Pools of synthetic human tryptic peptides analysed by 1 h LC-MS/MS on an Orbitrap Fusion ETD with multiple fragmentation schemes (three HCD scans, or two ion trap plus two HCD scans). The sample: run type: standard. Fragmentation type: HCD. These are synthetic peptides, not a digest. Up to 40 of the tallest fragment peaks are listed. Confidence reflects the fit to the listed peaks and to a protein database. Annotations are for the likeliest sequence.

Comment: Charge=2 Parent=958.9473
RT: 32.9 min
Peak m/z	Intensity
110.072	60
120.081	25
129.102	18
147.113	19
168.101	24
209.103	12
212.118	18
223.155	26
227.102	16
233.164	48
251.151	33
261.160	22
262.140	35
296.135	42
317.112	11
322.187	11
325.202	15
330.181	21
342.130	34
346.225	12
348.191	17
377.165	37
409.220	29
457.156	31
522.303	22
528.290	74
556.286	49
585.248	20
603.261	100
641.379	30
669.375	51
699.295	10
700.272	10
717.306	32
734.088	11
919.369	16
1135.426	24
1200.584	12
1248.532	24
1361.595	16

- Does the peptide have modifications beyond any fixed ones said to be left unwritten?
  Nope.

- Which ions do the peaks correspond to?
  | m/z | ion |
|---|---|
| 147.113 | y1 +K |
| 262.140 | y2 +D |
| 377.165 | y3 +D |
| 603.261 | y5 +PE |
| 717.306 | y6 +N |
| 919.369 | y8 +SD |
| 1135.426 | y10 +SE |
| 1248.532 | y11 +I |
| 1361.595 | y12 +L |
| 261.160 | b2 +FI |
| 348.191 | b3 +S |
| 556.286 | b5 +AH |
| 669.375 | b6 +L |
| 1200.584 | b11 |
| 129.102 | y1-H2O |
| 585.248 | y5-H2O |
| 699.295 | y6-H2O |
| 700.272 | y6-NH3 |
| 330.181 | b3-H2O |
| 233.164 | a2 |
| 528.290 | a5 |
| 641.379 | a6 |
| 209.103 | internal-AH |
| 223.155 | internal-HL-CO |
| 227.102 | internal-PE |
| 251.151 | internal-HL |
| 296.135 | internal-SAH |
| 322.187 | internal-AHL |
| 342.130 | internal-PED |
| 409.220 | internal-ISAH |
| 457.156 | internal-PEDD |
| 110.072 | imm(H) |
| 120.081 | imm(F) |

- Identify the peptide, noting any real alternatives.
  FISAHLISESDNPEDDK
How sure: 0.99
Next best: none found

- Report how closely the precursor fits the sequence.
  The m/z should be 958.9473 in theory, so the error is +0.1 ppm.

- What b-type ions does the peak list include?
  b2, b3, b5, b6 and b11.

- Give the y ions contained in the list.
  y1, y2, y3, y5, y6, y8, y10, y11 and y12.

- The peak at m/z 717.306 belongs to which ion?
  Ion: y6. m/z: 717.306. Corresponds to the last 6 residues (NPEDDK), charge 1+.